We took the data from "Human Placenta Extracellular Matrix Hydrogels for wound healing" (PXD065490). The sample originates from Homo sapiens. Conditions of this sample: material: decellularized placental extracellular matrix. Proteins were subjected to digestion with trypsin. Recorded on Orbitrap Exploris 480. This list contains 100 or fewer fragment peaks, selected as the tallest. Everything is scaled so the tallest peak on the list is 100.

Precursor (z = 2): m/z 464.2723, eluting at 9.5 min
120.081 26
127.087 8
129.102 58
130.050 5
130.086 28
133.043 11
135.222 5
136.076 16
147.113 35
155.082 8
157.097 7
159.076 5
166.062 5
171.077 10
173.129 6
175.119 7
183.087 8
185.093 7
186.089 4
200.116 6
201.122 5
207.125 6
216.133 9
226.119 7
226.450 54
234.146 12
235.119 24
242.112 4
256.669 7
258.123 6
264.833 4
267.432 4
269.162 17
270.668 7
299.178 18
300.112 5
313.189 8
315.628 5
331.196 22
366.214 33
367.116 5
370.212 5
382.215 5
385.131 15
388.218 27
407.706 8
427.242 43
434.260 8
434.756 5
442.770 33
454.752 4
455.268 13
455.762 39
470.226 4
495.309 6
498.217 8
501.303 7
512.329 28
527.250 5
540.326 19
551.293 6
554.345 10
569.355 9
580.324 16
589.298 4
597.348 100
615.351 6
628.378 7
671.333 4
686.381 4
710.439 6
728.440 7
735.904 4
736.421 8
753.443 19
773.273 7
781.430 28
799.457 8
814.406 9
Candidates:
#1 [+43.0058]-RLNIGPSK, 0.90
Formula: C39H70N14O12 | Error: +0.3 ppm | Matched intensity: 57% | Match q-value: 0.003 | Taxon: Homo sapiens | Neutral mass: 926.530 Da
Peak identities:
  147.113 y1+
  234.146 y2+
  331.196 y3+
  388.218 y4+
  501.303 y5+
  615.351 y6+
  728.440 y7+
  200.116 b1+
  427.242 b3+
  540.326 b4+
  270.668 b4++
  597.348 b5+
  299.178 b5++
  781.430 b7+
  129.102 y1-H2O+
  130.086 y1-NH3+
  216.133 y2-H2O+
  313.189 y3-H2O+
  370.212 y4-H2O+
  580.324 b5-NH3+
  382.215 b7-H2O++
  512.329 a4+
  569.355 a5+
  753.443 a7+
  455.268 parent-H2O++
  455.762 parent-NH3++
  127.087 int GP-CO
  155.082 int GP
  157.097 int PS-CO
  185.093 int PS
  242.112 int GPS